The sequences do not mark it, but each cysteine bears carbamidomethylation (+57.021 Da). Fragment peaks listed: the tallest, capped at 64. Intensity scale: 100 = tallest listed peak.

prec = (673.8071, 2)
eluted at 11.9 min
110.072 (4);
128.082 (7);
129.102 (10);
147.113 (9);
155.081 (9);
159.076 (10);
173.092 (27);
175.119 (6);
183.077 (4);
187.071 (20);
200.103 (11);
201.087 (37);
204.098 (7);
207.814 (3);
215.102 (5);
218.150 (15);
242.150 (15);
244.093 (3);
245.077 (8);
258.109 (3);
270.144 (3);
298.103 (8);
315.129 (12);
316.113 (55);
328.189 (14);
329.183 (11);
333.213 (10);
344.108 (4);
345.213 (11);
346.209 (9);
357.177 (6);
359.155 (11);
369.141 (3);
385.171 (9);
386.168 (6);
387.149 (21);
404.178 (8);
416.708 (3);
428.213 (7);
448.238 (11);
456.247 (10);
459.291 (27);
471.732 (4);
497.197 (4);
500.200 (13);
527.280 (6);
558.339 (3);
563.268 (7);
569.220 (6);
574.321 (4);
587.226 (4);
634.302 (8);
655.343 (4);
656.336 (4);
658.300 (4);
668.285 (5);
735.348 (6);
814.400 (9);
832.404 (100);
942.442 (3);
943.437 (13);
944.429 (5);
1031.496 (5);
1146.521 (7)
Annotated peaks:
mz,ion
147.113,y1
333.213,y3
448.238,y4
563.268,y5
634.302,y6
735.348,y7
832.404,y8
416.708,y8 2+
1031.496,y10
1146.521,y11
201.087,b2
316.113,b3
387.149,b4
129.102,y1-H2O
814.400,y8-H2O
942.442,y9-H2O
943.437,y9-NH3
471.732,y9-H2O 2+
183.077,b2-H2O
298.103,b3-H2O
369.141,b4-H2O
497.197,b5-H2O
173.092,a2
359.155,a4
159.076,DA-CO internal
187.071,DA internal
200.103,AQ internal
245.077,ED internal
270.144,PTA internal
315.129,DAQ internal
385.171,PTAD internal
500.200,PTADD internal
587.226,PTADDS internal
Top candidate: AEDAQPTADDSVK - 99%
Calculated monoisotopic mass: 1345.5998 Da
Mass error: -0.1 ppm
Bonds covered: 10 of 12
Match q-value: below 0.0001
Stretches of unproven order: A1-E2, S11-V12

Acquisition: Digestion of the proteins employed trypsin. Setup: Q Exactive, HCD.